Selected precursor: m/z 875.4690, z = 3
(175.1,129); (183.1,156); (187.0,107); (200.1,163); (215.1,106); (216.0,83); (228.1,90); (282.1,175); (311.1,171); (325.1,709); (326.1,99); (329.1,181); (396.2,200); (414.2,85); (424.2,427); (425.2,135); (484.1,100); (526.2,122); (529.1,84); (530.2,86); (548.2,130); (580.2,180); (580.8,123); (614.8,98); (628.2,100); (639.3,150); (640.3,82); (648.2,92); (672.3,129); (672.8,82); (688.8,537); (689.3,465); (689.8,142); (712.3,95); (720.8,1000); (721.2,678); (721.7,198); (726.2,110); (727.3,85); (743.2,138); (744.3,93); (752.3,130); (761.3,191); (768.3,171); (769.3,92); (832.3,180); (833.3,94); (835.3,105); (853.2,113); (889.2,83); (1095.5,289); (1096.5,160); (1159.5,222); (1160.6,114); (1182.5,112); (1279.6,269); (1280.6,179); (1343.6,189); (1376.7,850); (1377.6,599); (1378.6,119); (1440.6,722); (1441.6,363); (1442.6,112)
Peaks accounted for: y1 (175.1); y4 (526.2); y5 (639.3); y6 (752.3); y9 (1159.5); y9(2+) (580.2); y11 (1343.6); y11(2+) (672.3); y12 (1440.6); y12(2+) (720.8); b2 (215.1); b3 (329.1); b7 (761.3); b3-H2O (311.1); b4-H2O (424.2); b7-H2O (743.2); a2 (187.0); a4 (414.2); y5+i (640.3); y9+i (1160.6); y12+i (1441.6)
Possible sequences:
#1 ITNIDGFPINVPPSPYM(ox)LLTLHR, 99%
Mods: oxidation on M17 | Chemical formula: C121H190N30O33S | Theoretical neutral mass: 2623.3832 Da | Matched intensity: 36% | Protein match: D-3-phosphoglycerate dehydrogenase (Tery_4196, Q10X24) | Neutral mass: 2623.385 Da

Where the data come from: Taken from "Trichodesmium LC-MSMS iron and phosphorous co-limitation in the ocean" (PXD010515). The sample derives from Trichodesmium erythraeum IMS101. Conditions of this sample: strain: IMS101. Digest: trypsin. The mass spectrometer was Orbitrap Fusion. Fragment tolerance: 0.5 m/z.